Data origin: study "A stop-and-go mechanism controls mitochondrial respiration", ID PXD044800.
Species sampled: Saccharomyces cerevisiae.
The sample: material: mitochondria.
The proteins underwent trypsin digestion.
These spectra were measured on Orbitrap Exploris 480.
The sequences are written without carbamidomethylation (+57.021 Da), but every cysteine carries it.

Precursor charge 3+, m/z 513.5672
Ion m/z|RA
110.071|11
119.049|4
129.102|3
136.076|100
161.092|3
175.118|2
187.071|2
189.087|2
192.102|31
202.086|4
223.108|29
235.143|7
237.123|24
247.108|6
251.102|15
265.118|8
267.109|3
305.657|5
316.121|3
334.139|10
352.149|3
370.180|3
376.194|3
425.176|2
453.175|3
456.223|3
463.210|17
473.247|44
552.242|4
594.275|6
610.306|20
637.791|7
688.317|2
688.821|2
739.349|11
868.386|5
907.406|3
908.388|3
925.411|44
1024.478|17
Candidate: YTSYVGEEHPNSR [0.99]
Elemental formula: C66H95N19O24
Monoisotopic mass: 1537.6797 Da
Bond coverage: 11 of 12
Protein match: Small ribosomal subunit protein mS35 (RSM24, Q03976)
Protein positions: 186-198
Peaks accounted for: 110.071 -> immonium H, 136.076 -> immonium Y, 161.092 -> TS-CO internal, 175.118 -> y1, 187.071 -> GE internal, 189.087 -> TS internal, 223.108 -> SY-CO internal, 237.123 -> y4^2, 247.108 -> b2-H2O, 251.102 -> SY internal, 265.118 -> b2, 267.109 -> EH internal, 305.657 -> y5^2, 334.139 -> b3-H2O, 352.149 -> b3, 370.180 -> y6^2, 376.194 -> y3, 453.175 -> GEEH internal, 456.223 -> y4-NH3, 463.210 -> y8^2, 473.247 -> y4, 594.275 -> y10^2, 610.306 -> y5, 637.791 -> y11^2, 688.317 -> y12^2, 688.821 -> y12^2 isotope, 739.349 -> y6, 868.386 -> y7, 907.406 -> y8-H2O, 908.388 -> y8-NH3, 925.411 -> y8, 1024.478 -> y9